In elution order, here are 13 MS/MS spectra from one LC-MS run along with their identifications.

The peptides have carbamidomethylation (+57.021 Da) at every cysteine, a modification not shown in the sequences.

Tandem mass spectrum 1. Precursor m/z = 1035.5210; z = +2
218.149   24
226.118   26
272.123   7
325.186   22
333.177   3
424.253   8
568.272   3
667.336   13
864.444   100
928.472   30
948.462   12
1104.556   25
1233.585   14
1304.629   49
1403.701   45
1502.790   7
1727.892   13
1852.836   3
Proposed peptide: VDGAPQVVAEGVSKEAAEDAK
Reliability: 99%
Modified residues: none; Error: -0.1 ppm; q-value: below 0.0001; Source protein: Large ribosomal subunit protein bL12 (rplL, P0A157); Neutral mass: 2069.027 Da
Fragment matches: 218.15: y2; 226.12: internal PQ; 272.12: b3; 325.19: internal PQV; 333.18: y3; 424.25: internal PQVV; 568.27: b6; 667.34: b7; 864.44: y17++; 928.47: y19++; 948.46: y9; 1104.56: y11; 1233.59: y12; 1304.63: y13; 1403.70: y14; 1727.89: y17

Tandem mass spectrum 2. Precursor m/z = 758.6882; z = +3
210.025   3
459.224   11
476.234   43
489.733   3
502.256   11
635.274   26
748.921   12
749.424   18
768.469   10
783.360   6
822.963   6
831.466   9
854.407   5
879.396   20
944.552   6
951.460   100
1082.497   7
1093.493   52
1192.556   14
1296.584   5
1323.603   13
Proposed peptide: RYADEPFVDVMPAGSHPETR
Reliability: 90%
Modified residues: none; Error: -4.7 ppm; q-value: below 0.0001; Source protein: N-acetyl-gamma-glutamyl-phosphate reductase 1 (argC1, Q88QQ6); Neutral mass: 2273.043 Da
Fragment matches: 459.22: internal PFVD; 476.23: y9++; 489.73: b8++; 502.26: y4; 635.27: b5; 783.36: y7; 854.41: y8; 879.40: b7; 951.46: y9; 1082.50: y10; 1093.49: b9; 1192.56: b10; 1296.58: y12; 1323.60: b11

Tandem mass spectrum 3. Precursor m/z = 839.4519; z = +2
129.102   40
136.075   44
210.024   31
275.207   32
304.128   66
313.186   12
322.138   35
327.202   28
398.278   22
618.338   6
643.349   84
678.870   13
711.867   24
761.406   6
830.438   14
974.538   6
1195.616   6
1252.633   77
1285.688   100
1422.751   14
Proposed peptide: VGVGLGTNYEQWVKK
Reliability: 90%
Modified residues: none; Error: +0.4 ppm; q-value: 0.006; Source protein: Periplasmic cystine-binding protein (fliY, Q88RA6); Neutral mass: 1676.889 Da
Fragment matches: 129.10: a2; 136.08: Y immonium; 275.21: y2; 313.19: b4; 327.20: internal GVGL; 711.87: y12++; 761.41: y13++; 830.44: parent-H2O++; 1195.62: y9; 1252.63: y10; 1422.75: y12

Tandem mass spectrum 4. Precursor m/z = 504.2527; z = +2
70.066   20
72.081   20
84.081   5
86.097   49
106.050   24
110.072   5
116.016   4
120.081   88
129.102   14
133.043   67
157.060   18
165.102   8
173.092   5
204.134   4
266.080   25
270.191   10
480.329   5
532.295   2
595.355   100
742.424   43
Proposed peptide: RLPLDFCS
Reliability: 99%
Modified residues: only the fixed ones; Error: +0.2 ppm; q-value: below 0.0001; Source protein: hydroxymethylpyrimidine kinase (thiD, Q88DP2); Neutral mass: 1006.491 Da
Fragment matches: 70.07: P immonium; 86.10: L/I immonium; 106.05: y1; 120.08: F immonium; 133.04: C(cam) immonium; 266.08: y2; 270.19: b2; 480.33: b4; 595.36: b5; 742.42: b6

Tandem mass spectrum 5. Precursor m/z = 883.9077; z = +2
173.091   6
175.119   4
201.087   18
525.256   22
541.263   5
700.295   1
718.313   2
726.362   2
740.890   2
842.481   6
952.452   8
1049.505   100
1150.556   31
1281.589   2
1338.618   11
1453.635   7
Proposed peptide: AELDGMTPPEYASMVR
Reliability: 99%
Modified residues: none; Error: -0.4 ppm; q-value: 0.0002; Source protein: Uncharacterized protein (PP_2190, Q88KU9); Neutral mass: 1765.801 Da
Fragment matches: 173.09: a2; 175.12: y1; 201.09: b2; 525.26: y9++; 700.30: b7-H2O; 718.31: b7; 726.36: y6; 952.45: y8; 1049.51: y9; 1150.56: y10; 1281.59: y11; 1338.62: y12; 1453.64: y13

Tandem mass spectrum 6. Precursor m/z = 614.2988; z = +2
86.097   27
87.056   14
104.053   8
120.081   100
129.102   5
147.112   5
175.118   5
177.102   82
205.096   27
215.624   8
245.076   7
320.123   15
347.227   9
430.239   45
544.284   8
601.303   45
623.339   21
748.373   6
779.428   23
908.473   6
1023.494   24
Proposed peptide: GFDEGVFESIK
Reliability: 99%
Modified residues: none; Error: +0.9 ppm; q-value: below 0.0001; Source protein: Sulfate adenylyltransferase subunit 1 (cysNC, Q88NA8); Neutral mass: 1226.583 Da
Fragment matches: 86.10: L/I immonium; 120.08: F immonium; 129.10: y1-H2O; 147.11: y1; 177.10: a2; 205.10: b2; 245.08: internal DE; 320.12: b3; 347.23: y3; 623.34: y5; 779.43: y7; 908.47: y8; 1023.49: y9
Looks chimeric with: MADCLLVDGNFGNPASR (3+), giving 175.12: y1; 430.24: y4; 544.28: y5; 601.30: y6; 748.37: y7

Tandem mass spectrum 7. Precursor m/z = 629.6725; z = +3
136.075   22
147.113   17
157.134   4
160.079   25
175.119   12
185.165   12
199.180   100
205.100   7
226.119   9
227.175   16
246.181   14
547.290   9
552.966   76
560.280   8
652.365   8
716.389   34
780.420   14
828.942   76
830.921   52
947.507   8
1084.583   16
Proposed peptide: LIYENGIHATGMDLLVK
Reliability: 90%
Modified residues: none; Error: -0.8 ppm; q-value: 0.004; Source protein: Transcriptional regulator, TetR family (PP_2951, Q88IP8); Neutral mass: 1885.996 Da
Fragment matches: 136.08: Y immonium; 147.11: y1; 199.18: a2; 227.18: b2; 246.18: y2; 830.92: y15++; 1084.58: y10

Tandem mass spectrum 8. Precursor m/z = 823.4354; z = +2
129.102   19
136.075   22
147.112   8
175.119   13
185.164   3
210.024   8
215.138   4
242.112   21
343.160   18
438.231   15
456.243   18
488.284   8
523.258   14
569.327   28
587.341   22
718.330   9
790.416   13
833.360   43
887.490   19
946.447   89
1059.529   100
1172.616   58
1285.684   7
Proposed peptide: TSATLLIIDDDDVVR
Reliability: 99%
Modified residues: none; Error: -0.5 ppm; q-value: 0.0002; Source protein: Response regulator (PP_2165, Q88KX4); Neutral mass: 1644.856 Da
Fragment matches: 175.12: y1; 215.14: internal TL; 242.11: b3-H2O; 343.16: b4-H2O; 456.24: b5-H2O; 488.28: y4; 569.33: b6-H2O; 587.34: b6; 718.33: y6; 833.36: y7; 946.45: y8; 1059.53: y9; 1172.62: y10; 1285.68: y11

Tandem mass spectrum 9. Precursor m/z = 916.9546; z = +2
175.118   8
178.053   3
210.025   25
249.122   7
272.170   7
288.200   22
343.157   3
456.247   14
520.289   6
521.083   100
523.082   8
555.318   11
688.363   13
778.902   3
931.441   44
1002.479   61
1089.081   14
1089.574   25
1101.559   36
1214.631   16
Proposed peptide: FEPSSALVAGADGLDDLR
Reliability: 90%
Modified residues: none; Error: -0.3 ppm; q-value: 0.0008; Source protein: Release factor glutamine methyltransferase (prmC, Q88PW4); Neutral mass: 1831.895 Da
Fragment matches: 175.12: y1; 249.12: a2; 288.20: y2; 343.16: internal PSSA; 688.36: y6; 778.90: y16++; 931.44: y9; 1002.48: y10; 1101.56: y11; 1214.63: y12

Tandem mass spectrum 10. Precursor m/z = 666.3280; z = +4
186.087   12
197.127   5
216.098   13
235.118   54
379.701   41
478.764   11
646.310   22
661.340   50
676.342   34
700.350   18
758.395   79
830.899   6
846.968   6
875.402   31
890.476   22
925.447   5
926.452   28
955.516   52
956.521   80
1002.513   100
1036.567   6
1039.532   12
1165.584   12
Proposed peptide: GQAERFDAFAGLPHYPFPGGQMLR
Reliability: 90%
Modified residues: none; Error: -3.1 ppm; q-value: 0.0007; Source protein: Gamma-glutamylputrescine oxidase (puuB, Q88K44); Neutral mass: 2661.283 Da
Fragment matches: 186.09: b2; 235.12: internal PH; 379.70: y7++; 661.34: y6; 700.35: y12++; 758.40: y7; 830.90: b15++; 875.40: b8; 1002.51: y9; 1165.58: y10

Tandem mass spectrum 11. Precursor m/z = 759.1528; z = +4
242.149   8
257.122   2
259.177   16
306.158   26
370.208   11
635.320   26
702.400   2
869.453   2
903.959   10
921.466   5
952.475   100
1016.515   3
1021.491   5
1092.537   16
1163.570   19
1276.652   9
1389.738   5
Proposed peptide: LAQQKGDQFISSELVLLAAMDENSKLGK
Reliability: 90%
Modified residues: none; Error: -1.0 ppm; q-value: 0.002; Source protein: Chaperone protein ClpB (clpB, Q88Q71); Neutral mass: 3032.582 Da
Fragment matches: 869.45: b8; 1016.52: b9; 1021.49: y9; 1092.54: y10; 1163.57: y11; 1276.65: y12; 1389.74: y13

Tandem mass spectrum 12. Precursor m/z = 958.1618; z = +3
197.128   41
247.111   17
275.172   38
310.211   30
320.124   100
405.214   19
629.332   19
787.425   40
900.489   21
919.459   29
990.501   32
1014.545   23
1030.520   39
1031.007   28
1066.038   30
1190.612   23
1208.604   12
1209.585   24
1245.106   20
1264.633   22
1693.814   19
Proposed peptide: GDFIPVIAPIGVGADGESYNINADLVAGK
Reliability: 90%
Modified residues: none; Error: -0.6 ppm; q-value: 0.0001; Source protein: Acetylglutamate kinase (argB, A0A4D6XHI9); Neutral mass: 2871.464 Da
Fragment matches: 197.13: internal PV; 275.17: y3; 310.21: internal IPV; 320.12: b3; 629.33: b6; 787.43: y8; 1014.55: y10; 1030.52: y21++; 1066.04: y22++; 1264.63: y12; 1693.81: y17

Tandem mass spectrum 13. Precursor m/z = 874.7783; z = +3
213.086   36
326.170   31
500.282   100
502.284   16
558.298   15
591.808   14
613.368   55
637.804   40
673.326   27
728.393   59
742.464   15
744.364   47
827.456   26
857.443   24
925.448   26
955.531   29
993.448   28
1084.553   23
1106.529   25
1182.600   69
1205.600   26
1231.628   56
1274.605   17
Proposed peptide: AFRENYPDLVSVFEQVDLPIDR
Reliability: 90%
Modified residues: none; Error: +0.2 ppm; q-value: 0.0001; Source protein: Amino acid transporter, periplasmic amino acid-binding protein (PP_3558, Q88H07); Neutral mass: 2621.313 Da
Fragment matches: 213.09: internal PD; 326.17: internal PDL; 500.28: y4; 613.37: y5; 637.80: b11-H2O++; 728.39: y6; 827.46: y7; 955.53: y8; 993.45: b8; 1084.55: y9; 1106.53: b9; 1205.60: b10; 1231.63: y10; 1274.61: b11-H2O

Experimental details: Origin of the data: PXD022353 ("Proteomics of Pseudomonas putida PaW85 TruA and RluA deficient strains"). Origin (species): Pseudomonas putida KT2440. The study asks how loss of the tRNA pseudouridine synthases TruA or RluA changes the proteome of Pseudomonas putida, in relation to an elevated mutation frequency. Wild-type, truA deletion and rluA deletion strains were grown in three independent cultures each to mid-log phase and compared by label-free whole-cell proteomics. Experimental condition: strain: PaW85 (KT2440 isogenic); material: whole cells; genotype: truA deletion; medium: M9 glucose + casamino acids; time: mid-log phase. Enzyme: trypsin. Measured on LTQ Orbitrap XL.